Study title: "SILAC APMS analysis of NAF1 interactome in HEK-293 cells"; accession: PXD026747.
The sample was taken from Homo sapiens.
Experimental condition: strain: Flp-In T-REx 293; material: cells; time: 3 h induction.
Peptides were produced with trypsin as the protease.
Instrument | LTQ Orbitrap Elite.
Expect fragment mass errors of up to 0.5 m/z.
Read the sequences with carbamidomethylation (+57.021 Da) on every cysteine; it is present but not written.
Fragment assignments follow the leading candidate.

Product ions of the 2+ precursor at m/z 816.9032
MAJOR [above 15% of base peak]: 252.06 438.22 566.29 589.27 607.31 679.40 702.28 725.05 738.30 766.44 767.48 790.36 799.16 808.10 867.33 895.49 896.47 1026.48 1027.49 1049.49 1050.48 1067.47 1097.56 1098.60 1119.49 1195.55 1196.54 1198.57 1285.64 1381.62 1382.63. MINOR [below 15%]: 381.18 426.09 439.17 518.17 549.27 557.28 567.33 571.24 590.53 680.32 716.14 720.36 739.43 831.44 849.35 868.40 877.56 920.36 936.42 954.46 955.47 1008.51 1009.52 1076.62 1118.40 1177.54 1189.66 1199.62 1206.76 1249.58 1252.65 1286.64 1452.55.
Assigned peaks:
y2: 252.06
y3: 381.18
y4: 438.22
y5: 566.29
y6: 679.40
y7: 766.44
y8: 895.49
y9: 1026.48
y10: 1097.56
y11: 1198.57
y12: 1285.64
y13^2: 725.05
b6: 607.31
b7: 738.30
b8: 867.33
b9: 954.46
b10: 1067.47
b11: 1195.55
b12: 1252.65
b13: 1381.62
b14: 1452.55
y9-H2O: 1008.51
b5-H2O: 518.17
b6-H2O: 589.27
b7-H2O: 720.36
b8-H2O: 849.35
b9-H2O: 936.42
b10-H2O: 1049.49
b11-H2O: 1177.54
y5-NH3 or y10^2: 549.27
precursor-H2O^2: 808.10
y4+i: 439.17
y5+i: 567.33
y6+i: 680.32
b7+i: 739.43
y7+i: 767.48
b8+i: 868.40
y8+i: 896.47
b9+i: 955.47
y9+i: 1027.49
b10-H2O+i: 1050.48
y10+i: 1098.60
b11+i: 1196.54
y11+i: 1199.62
y12+i: 1286.64
b13+i: 1382.63
Possible sequences:
* ALYSTAMESIQGEAR(+6.02) - 99%
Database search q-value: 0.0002
Observed mass: 1631.792 Da
Residues whose order the peaks leave open: A1-L2